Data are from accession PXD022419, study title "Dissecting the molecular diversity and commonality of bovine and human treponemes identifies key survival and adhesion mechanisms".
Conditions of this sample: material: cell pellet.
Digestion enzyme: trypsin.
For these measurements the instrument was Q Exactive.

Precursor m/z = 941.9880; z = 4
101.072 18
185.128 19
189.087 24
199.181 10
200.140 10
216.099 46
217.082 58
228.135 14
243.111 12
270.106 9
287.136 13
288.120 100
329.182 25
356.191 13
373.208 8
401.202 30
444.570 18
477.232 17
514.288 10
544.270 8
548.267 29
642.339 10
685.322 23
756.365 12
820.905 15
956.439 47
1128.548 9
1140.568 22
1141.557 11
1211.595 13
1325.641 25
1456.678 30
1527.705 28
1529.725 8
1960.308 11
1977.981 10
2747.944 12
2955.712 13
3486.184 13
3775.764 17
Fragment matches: 101.072: Q immonium | 185.128: int. AL | 189.087: a2 | 200.140: int. NI-CO | 216.099: int. SQ | 217.082: b2 | 228.135: int. NI | 243.111: int. QN | 270.106: b3-H2O | 287.136: int. ASQ | 288.120: b3 | 329.182: int. SQI | 356.191: int. IQN | 373.208: a4 | 401.202: b4 | 477.232: y5 | 514.288: b5 | 548.267: y6 | 685.322: y7 | 756.365: y8 | 820.905: y17++ | 956.439: y10 | 1140.568: y12 | 1211.595: y13 | 1325.641: y14 | 1456.678: y15 | 1527.705: y16
Likeliest peptide: SEALLEASQIIQNIASQTNLLAMNAAIEAAHAGESGK (good)
Modifications: none
Calculated mass: 3763.9051 Da
Precursor error: +4.7 ppm
Share of listed intensity explained: 82%
Cleavages seen: 15 of 36
Protein match: Methyl-accepting chemotaxis protein (HMPREF9195_01046, A0AA87TF93)
Residues: 508-544
Precursor neutral mass: 3763.923 Da
Order not fixed by the main ion series: S1-E2, E6-L20, A26-I27, E28-A29, G33-K37